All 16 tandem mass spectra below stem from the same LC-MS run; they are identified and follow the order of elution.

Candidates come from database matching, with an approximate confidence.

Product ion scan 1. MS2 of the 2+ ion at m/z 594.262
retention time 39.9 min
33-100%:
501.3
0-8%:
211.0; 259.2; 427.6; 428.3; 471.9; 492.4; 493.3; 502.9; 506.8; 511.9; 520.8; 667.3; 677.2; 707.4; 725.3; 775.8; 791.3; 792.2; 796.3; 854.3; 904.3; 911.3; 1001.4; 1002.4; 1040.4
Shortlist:
1. GEPINREDEE (0.99)
Fragment ions:
501.3	y8++
791.3	y6+
492.4	y8-H2O++
1001.4	y8+
1002.4	y8+ isotope
502.9	y4-H2O+
911.3	b8+
792.2	y6+ isotope
1040.4	b9+
796.3	b7+

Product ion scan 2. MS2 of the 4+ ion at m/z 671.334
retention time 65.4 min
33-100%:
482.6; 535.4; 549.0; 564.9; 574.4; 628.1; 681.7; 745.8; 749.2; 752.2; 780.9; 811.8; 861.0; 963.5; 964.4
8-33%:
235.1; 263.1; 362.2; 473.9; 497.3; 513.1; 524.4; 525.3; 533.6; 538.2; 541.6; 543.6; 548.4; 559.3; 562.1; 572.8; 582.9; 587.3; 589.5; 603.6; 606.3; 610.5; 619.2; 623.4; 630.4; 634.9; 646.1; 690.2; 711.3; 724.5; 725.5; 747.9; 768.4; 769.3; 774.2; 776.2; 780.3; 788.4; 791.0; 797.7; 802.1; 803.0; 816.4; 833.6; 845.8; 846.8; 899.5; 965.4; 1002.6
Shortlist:
1. SPKFVKSGDAC[Carbamidomethyl]IAKMVPSKPM[Oxidation]C[Carbamidomethyl]VE (0.95)
Fragment ions:
963.5	y8+
745.8	b14++
964.4	y8+ isotope
681.7	b13++
559.3	b5+
473.9	b9++
589.5	b11++
833.6	y14++ or y22+++
646.1	b12++

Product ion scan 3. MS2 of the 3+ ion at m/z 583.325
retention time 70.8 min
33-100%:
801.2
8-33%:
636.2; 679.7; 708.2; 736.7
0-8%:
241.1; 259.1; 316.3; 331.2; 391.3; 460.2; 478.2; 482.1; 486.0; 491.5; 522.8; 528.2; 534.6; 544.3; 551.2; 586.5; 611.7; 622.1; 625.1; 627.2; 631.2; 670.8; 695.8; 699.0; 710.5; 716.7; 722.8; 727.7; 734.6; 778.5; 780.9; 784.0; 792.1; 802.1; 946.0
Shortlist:
1. LAKKGILFVGSGVSGGEE (0.90)
Fragment ions:
801.2	b17++
636.2	b13++
736.7	b16++
708.2	b15++
679.7	b14++
486.0	b9++
478.2	y5+
259.1	y2-H2O+
699.0	b15-H2O++
778.5	y9+
792.1	b17-H2O++
460.2	y5-H2O+

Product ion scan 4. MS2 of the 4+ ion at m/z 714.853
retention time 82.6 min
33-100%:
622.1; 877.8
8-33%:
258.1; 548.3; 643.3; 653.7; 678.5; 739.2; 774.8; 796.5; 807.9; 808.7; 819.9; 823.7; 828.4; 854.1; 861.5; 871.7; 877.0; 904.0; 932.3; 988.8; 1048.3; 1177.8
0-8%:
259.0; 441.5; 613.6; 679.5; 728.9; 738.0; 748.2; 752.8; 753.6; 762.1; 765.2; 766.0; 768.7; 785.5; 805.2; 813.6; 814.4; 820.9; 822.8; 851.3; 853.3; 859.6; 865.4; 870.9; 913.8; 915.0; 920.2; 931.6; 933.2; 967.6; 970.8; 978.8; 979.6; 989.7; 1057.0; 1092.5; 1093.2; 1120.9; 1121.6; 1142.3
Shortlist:
1. VKATAGDTHLGGEDFDSRLVNHFIQE (0.99)
Fragment ions:
932.3	y16++
988.8	y17++
823.7	b23+++
774.8	b22+++
807.9	b16++
643.3	b7+
819.9	y22+++
258.1	y2-H2O+
861.5	b24+++
796.5	y21+++
1092.5	b21++
1057.0	y18++

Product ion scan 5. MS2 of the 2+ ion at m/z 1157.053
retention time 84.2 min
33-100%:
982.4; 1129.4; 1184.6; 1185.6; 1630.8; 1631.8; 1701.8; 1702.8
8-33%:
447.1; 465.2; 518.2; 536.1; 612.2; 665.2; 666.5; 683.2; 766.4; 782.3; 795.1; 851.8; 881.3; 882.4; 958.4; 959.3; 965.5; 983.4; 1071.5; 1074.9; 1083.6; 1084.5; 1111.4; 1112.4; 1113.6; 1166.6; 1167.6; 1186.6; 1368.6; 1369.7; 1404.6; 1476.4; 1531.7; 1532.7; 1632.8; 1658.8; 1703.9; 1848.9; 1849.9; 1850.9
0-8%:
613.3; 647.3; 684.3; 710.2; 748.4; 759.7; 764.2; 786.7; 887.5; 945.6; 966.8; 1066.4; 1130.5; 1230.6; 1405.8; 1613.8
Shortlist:
1. IIANDQGNRTTPSYVAFTDTE (0.90)
Fragment ions:
1184.6	b11+
1185.6	b11+ isotope
1630.8	b15+
1631.8	b15+ isotope
1701.8	b16+
1702.8	b16+ isotope
1129.4	y10+
982.4	b9+
1083.6	b10+
1532.7	b14+ isotope
1531.7	b14+
1848.9	b17+
683.2	y6+
1167.6	b11-NH3+
1849.9	b17+ isotope
983.4	b9+ isotope
665.2	y6-H2O+
1111.4	y10-H2O+
1166.6	b11-H2O+
1084.5	b10+ isotope
612.2	y5+
1368.6	b13+
465.2	y4+
1369.7	b13+ isotope
1658.8	y15+
965.5	b9-NH3+
447.1	y4-H2O+
782.3	y7+
766.4	b14++
945.6	y8+
1613.8	b15-NH3+
1230.6	y11+
1130.5	y10+ isotope
1066.4	b10-NH3+
764.2	y7-H2O+
613.3	y5+ isotope

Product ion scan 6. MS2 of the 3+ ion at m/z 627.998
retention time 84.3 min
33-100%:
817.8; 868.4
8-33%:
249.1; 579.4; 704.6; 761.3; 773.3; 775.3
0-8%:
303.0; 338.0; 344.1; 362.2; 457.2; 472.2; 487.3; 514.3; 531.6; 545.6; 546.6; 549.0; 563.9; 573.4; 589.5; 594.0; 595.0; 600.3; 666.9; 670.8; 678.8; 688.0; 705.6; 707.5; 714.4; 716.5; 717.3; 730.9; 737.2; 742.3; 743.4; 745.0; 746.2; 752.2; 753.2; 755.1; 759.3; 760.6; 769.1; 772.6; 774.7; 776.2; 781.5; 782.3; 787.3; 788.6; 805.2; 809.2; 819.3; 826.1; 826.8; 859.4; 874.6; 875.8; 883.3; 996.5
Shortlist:
1. NFRAQSLRFGTEIITE (0.90)
Fragment ions:
817.8	b14++
868.4	b15++
761.3	b13++
579.4	b15+++
704.6	b6+ or b12++
249.1	y2+

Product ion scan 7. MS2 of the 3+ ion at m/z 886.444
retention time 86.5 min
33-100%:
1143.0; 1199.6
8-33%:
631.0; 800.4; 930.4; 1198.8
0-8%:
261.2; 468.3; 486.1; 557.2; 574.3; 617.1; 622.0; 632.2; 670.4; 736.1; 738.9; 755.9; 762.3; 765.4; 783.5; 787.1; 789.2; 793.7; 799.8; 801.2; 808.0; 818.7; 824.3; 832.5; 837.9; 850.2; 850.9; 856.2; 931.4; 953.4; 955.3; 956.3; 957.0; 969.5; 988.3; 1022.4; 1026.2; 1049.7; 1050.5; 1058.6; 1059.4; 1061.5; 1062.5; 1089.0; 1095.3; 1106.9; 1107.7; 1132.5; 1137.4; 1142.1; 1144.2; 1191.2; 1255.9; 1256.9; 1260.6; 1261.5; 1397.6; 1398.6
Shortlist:
1. KAPSM[Oxidation]GAKSLC[Carbamidomethyl]IPLEQPSGEDAIIE (0.99)
Fragment ions:
1143.0	b22++
631.0	b12++
800.4	b15++
1198.8	b23++
930.4	y9+
736.1	b14++
1049.7	b20++
1397.6	y13+
931.4	y9+ isotope
1398.6	y13+ isotope
670.4	b13-H2O++
1058.6	y10+

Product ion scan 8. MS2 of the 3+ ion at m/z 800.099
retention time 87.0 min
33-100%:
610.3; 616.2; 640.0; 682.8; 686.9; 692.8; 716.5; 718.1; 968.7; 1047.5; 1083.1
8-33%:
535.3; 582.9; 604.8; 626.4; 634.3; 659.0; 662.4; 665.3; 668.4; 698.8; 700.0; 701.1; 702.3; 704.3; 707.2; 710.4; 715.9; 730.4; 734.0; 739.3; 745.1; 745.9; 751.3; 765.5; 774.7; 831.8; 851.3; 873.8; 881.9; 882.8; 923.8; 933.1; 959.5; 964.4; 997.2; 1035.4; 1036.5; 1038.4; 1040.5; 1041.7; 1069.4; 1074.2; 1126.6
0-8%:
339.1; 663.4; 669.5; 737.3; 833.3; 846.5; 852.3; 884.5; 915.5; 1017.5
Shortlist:
1. GVDKSSKPQLPLIAINTTAGTASE (0.90)
Fragment ions:
1083.1	b22++
682.8	b13++
718.1	b14++
1047.5	b21++
831.8	b16++
1126.6	b23++
751.3	b23+++
702.3	b7+
851.3	y9+
1035.4	y11+
774.7	b15++
881.9	b17++
964.4	y10+
535.3	y6+
1036.5	y11+ isotope
1040.5	b10+
852.3	y9+ isotope
737.3	y8+
833.3	y9-H2O+
1017.5	y11-H2O+

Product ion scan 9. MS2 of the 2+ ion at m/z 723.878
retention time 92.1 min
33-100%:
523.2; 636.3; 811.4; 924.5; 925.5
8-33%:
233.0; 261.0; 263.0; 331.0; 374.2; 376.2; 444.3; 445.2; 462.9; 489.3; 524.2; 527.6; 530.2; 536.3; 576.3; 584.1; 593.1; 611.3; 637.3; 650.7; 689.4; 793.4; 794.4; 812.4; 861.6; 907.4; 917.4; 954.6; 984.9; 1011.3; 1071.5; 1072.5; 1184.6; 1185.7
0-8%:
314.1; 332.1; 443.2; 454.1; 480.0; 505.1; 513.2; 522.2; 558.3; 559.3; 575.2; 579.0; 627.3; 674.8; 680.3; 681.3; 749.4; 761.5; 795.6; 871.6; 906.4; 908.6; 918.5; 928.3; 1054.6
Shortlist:
1. AEKNSPAIIFIDE (0.99)
Fragment ions:
924.5	b9+
811.4	b8+
636.3	y5+
523.2	y4+
925.5	b9+ isotope
376.2	y3+
1071.5	b10+
263.0	y2+
812.4	b8+ isotope
1184.6	b11+
917.4	y8+
793.4	b8-H2O+
907.4	b9-NH3+
536.3	b10++
530.2	b5+
1072.5	b10+ isotope
462.9	b9++
637.3	y5+ isotope
1185.7	b11+ isotope
524.2	y4+ isotope
906.4	b9-H2O+
680.3	b7-H2O+
1054.6	b10-NH3+
505.1	y4-H2O+
918.5	y8+ isotope
443.2	b4+
908.6	b9-NH3+ isotope
513.2	b5-NH3+
314.1	b6++
627.3	b6+
749.4	y6+

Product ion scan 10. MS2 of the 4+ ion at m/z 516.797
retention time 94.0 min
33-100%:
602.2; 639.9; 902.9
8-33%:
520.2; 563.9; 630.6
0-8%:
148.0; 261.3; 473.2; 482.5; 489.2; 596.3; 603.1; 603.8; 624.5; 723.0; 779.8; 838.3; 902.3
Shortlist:
1. KVLIAAHGNSLRALIMDLE (0.90)
Fragment ions:
602.2	b17+++
639.9	b18+++
902.9	b17++
630.6	b12++
563.9	b16+++
520.2	b15+++
482.5	b14+++
779.8	b15++
723.0	b14++
596.3	b6+
148.0	y1+

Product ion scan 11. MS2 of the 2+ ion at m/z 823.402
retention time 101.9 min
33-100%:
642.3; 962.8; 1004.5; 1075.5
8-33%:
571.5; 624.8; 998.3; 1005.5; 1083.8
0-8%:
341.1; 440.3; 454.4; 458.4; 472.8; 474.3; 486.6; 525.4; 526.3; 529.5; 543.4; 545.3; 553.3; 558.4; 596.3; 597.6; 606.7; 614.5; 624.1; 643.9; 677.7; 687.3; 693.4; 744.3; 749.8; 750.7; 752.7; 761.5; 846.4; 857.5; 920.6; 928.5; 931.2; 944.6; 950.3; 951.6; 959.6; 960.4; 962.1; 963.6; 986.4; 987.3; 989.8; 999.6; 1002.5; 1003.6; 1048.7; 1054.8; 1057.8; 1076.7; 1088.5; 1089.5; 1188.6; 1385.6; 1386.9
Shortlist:
1. VSDGVIAPGYEPEALE (0.90)
Fragment ions:
1004.5	y9+
1075.5	y10+
642.3	b7+
1005.5	y9+ isotope
571.5	b6+
543.4	a6+
959.6	b10+
614.5	a7+
687.3	y6+
1385.6	b14+
558.4	y5+
1088.5	b11+
341.1	b4-H2O+
440.3	b5-H2O+
1188.6	y11+
553.3	b6-H2O+
960.4	b10+ isotope
1089.5	b11+ isotope

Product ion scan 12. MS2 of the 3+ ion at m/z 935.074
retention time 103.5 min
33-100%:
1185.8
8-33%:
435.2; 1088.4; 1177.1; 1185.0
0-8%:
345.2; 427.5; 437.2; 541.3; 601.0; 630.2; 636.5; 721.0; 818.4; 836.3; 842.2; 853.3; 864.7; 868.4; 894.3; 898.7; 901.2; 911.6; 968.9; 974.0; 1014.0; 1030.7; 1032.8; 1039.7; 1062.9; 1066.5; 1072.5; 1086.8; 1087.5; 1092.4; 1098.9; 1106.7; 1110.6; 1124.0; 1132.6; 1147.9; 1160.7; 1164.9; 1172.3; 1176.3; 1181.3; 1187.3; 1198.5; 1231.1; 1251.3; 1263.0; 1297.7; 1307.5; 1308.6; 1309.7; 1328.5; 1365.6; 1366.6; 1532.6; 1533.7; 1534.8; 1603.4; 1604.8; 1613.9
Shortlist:
1. C[Carbamidomethyl]AIVDAPEESKAPAGPPGMGGMGGMPGMM (0.90)
Fragment ions:
435.2	y4+
1185.0	b25++
630.2	b6+
1307.5	y14+
1308.6	y14+ isotope
345.2	b3+
1072.5	b10+
1532.6	y17+
541.3	b5-H2O+
868.4	y9+

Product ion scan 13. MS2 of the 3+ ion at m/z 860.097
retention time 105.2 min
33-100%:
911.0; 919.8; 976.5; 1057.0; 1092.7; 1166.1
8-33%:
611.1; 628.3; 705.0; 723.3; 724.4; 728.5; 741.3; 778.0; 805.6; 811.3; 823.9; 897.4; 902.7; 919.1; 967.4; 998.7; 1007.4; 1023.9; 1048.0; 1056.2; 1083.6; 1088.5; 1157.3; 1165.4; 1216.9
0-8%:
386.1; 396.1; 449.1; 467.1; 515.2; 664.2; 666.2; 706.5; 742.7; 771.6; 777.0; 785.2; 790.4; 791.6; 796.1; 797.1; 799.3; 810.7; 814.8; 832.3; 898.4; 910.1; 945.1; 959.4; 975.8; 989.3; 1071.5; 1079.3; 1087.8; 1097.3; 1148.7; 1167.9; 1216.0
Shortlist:
1. TANVEIIPNDQGARTTPSFVAFTE (0.99)
Fragment ions:
919.8	y17++
1057.0	b20++
976.5	y18++
1007.4	b19++
1165.4	b22++
897.4	y8+
741.3	b7+
724.4	b7-NH3+
1048.0	b20-NH3++ or b20-H2O++
628.3	b6+
723.3	b7-H2O+
1216.0	b23++
449.1	y4-H2O+
396.1	y3+
1097.3	y20++
898.4	y8+ isotope
467.1	y4+
515.2	b5+
386.1	b4+

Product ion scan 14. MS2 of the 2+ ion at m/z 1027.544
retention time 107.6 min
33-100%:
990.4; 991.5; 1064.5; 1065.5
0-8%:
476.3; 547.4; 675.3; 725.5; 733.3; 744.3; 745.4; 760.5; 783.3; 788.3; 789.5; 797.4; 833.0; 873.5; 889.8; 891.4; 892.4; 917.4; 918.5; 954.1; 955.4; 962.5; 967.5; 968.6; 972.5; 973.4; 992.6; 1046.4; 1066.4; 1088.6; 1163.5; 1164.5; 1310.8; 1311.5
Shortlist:
1. TKADASAVFVPPPLAAGAIEE (0.90)
Fragment ions:
1064.5	y11+
990.4	b10+
1065.5	y11+ isotope
991.5	b10+ isotope
972.5	b10-H2O+
891.4	b9+
1163.5	y12+
744.3	b8+
1164.5	y12+ isotope
967.5	y10+
954.1	b20++
892.4	b9+ isotope
968.6	y10+ isotope
745.4	b8+ isotope

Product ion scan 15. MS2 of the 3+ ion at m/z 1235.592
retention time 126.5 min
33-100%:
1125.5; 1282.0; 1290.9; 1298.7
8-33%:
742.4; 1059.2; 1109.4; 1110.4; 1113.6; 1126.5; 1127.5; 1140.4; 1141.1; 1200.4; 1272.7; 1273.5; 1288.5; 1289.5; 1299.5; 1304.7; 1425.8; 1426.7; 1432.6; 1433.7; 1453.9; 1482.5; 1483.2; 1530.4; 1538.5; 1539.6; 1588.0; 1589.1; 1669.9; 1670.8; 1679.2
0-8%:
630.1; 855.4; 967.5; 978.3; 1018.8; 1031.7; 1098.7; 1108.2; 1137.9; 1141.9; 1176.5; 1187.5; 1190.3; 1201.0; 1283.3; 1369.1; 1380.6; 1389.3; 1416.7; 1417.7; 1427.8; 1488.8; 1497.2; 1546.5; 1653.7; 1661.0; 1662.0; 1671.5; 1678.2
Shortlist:
1. VSDVGNAVLDGADLVMLSGETTKGSYPVEAVTYM[Oxidation]AE (0.90)
Fragment ions:
1290.9	b26++
1125.5	y10+
1282.0	b26-H2O++ or b26-NH3++
1298.7	a14+
1670.8	b33++
1126.5	y10+ isotope
1538.5	b31++
1425.8	b15+ or y27++
1288.5	y11+
1482.5	y28++
1289.5	y11+ isotope
742.4	b8+
1140.4	y21++
1589.1	b32++
1669.9	b17+
1432.6	y13+
630.1	y5+
855.4	b9+
1190.3	y22++
1488.8	b30++
1416.7	y27-H2O++
1098.7	b12+

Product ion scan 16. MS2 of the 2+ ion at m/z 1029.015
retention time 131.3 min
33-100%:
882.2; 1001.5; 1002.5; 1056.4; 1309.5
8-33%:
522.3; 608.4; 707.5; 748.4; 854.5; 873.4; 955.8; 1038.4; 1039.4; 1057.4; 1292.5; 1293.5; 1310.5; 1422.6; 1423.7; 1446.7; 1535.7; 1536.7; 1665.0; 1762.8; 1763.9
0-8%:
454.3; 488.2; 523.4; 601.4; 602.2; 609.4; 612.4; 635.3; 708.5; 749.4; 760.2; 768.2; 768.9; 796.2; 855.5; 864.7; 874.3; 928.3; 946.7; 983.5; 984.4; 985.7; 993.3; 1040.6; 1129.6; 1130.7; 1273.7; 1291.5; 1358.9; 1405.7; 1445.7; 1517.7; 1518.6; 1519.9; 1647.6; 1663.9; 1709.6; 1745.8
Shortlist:
1. IFSTYSDNQPGVLIQVFE (0.99)
Fragment ions:
1001.5	y9+
1056.4	b9+
1309.5	b12+
1002.5	y9+ isotope
1057.4	b9+ isotope
1310.5	b12+ isotope
1535.7	b14+
1536.7	b14+ isotope
748.4	y6+
1039.4	b9-NH3+
1292.5	b12-NH3+
1038.4	b9-H2O+
522.3	y4+
1423.7	b13+ isotope
1422.6	b13+
1762.8	b16+
1293.5	b12-NH3+ isotope
1445.7	y13+
1663.9	b15+
749.4	y6+ isotope
1129.6	y10+
635.3	y5+
1291.5	b12-H2O+
984.4	y9-NH3+
1130.7	y10+ isotope
928.3	b8+
983.5	y9-H2O+
612.4	b5+
1517.7	b14-H2O+
1040.6	b9-NH3+ isotope
1745.8	b16-NH3+
523.4	y4+ isotope
1405.7	b13-NH3+
796.2	b7-H2O+

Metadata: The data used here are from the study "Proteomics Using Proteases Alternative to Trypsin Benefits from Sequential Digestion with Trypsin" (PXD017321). The sample material stems from Schizosaccharomyces pombe OY26. Recorded for this sample: strain: oy26; material: whole cell lysate; extract: in-gel digest with GluC. The protein sample was treated with Glu-C for digestion. Mass spectrometer: LTQ Orbitrap Elite. Fragmentation method: CID. The fragment scans are low resolution (about ±0.5 m/z).